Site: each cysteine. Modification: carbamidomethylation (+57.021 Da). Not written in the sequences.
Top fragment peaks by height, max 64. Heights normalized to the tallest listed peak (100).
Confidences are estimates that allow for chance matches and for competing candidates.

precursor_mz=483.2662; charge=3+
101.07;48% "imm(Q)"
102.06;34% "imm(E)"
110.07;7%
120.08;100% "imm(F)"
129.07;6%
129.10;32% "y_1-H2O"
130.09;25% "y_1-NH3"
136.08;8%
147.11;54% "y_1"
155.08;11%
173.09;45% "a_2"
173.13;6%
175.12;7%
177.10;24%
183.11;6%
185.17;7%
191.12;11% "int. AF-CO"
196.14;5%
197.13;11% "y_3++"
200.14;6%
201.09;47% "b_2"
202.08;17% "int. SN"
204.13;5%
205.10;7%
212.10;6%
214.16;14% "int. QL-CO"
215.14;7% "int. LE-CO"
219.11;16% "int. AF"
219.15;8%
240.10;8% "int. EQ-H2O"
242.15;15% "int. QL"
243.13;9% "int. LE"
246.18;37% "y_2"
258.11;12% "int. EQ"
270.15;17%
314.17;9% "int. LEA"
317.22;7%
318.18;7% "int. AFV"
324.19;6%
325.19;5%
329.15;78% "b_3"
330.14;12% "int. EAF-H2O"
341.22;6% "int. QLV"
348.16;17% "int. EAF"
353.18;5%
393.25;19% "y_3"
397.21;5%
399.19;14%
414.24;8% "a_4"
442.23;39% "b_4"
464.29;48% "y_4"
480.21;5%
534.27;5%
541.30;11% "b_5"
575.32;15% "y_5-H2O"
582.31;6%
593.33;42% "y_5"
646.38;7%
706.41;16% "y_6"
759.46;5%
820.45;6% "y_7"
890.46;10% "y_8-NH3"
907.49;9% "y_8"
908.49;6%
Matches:
1) AEQLVSNLEAFVK	0.99
Modified residues: none | Formula: C65H106N16O21 | Matched intensity: 81% | Residues whose order the peaks leave open: A1-E2

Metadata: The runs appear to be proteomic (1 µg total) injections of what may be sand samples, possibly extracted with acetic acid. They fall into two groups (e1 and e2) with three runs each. enzyme=trypsin. For these spectra the fragmentation method was HCD.